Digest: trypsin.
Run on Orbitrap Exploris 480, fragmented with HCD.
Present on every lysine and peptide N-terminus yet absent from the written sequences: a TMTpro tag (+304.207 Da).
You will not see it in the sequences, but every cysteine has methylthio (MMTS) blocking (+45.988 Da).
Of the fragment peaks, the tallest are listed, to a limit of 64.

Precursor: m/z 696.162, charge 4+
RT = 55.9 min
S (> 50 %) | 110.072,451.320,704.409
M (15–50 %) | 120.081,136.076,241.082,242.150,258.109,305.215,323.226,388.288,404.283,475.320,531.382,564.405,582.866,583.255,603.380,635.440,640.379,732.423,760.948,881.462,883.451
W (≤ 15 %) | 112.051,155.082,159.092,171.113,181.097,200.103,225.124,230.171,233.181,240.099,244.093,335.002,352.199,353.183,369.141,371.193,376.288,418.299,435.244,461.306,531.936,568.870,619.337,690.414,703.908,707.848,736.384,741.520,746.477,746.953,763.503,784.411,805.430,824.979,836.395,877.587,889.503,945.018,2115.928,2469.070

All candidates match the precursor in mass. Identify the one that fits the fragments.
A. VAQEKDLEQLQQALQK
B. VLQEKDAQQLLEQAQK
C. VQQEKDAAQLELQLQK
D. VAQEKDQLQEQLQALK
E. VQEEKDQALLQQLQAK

Option D. Ion matches (b and y): 8 for A, 4 for B, 3 for C, 14 for D and 3 for E.

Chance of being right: 99%
Annotation: internal AQ 200.103, internal QE-H2O 240.099, internal QL 242.150, internal DQ 244.093, internal QE 258.109, tag ion 305.215, internal LQE-H2O 353.183, internal LQE 371.193, a1+ 376.288, b1+ 404.283, y1+ 451.320, b2+ 475.320, y2+ 564.405, b5++ 582.866, b3+ 603.380, y3+ 635.440, b6++ 640.379, internal QEK 690.414, b7++ 704.409, b4+ 732.423, y4-NH3+ 746.477, b8++ 760.948, y4+ 763.503, b9++ 824.979, b10++ 889.503, b11-NH3++ 945.018